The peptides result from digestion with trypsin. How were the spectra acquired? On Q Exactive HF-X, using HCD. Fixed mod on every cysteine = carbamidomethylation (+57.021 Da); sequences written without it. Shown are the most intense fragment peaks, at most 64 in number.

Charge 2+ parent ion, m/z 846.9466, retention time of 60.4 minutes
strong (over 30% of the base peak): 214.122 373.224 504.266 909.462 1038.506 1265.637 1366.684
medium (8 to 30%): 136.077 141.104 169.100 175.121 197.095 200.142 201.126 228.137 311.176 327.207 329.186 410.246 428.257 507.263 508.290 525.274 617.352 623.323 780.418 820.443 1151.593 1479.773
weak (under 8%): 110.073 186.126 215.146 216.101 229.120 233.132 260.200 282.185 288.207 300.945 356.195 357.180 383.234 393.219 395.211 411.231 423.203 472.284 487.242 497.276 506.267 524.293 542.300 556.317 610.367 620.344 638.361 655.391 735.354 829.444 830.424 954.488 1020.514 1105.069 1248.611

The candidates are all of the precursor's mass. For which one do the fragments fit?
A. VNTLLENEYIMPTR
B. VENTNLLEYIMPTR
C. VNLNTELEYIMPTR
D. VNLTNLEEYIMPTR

Best fit: D

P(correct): 0.99
Fragment annotation:
- immonium Y, 136.077
- y1, 175.121
- a2, 186.126
- b2-NH3, 197.095
- NL-CO internal, 200.142
- b2, 214.122
- TN internal, 216.101
- NL internal, 228.137
- NLT-H2O internal, 311.176
- b3, 327.207
- NLT internal, 329.186
- y3-NH3, 356.195
- NLE internal, 357.180
- y3, 373.224
- b4-H2O, 410.246
- b4-NH3, 411.231
- b4, 428.257
- y4-NH3, 487.242
- y4, 504.266
- b5-H2O, 524.293
- b5-NH3, 525.274
- b5, 542.300
- y5, 617.352
- b6-NH3, 638.361
- b6, 655.391
- y6, 780.418
- y7, 909.462
- y8, 1038.506
- y9, 1151.593
- y10-NH3, 1248.611
- y10, 1265.637
- y11, 1366.684
- y12, 1479.773